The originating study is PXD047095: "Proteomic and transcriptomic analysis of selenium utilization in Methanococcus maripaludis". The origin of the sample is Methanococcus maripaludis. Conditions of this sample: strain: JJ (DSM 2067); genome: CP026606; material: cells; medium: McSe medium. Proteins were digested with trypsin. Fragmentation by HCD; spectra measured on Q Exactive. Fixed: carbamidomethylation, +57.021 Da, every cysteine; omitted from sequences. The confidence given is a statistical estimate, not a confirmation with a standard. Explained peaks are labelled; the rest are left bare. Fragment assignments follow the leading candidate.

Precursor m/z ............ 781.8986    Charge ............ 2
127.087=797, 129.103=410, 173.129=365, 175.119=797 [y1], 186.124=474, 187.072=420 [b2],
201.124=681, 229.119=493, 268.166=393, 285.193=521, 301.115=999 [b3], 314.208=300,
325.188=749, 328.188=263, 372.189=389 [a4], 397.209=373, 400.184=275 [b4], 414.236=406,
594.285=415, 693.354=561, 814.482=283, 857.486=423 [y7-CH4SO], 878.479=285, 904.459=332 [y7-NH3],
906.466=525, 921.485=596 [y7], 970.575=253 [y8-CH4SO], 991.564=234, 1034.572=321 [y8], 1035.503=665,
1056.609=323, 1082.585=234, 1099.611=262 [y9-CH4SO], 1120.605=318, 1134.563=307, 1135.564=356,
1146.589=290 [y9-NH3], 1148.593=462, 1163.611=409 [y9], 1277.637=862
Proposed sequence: GENVELSM[+15.9949]K[+43.0058]DLIR
Certainty: low
Not ruled out: GENVEISM[+15.9949]K[+43.0058]DLIR (low)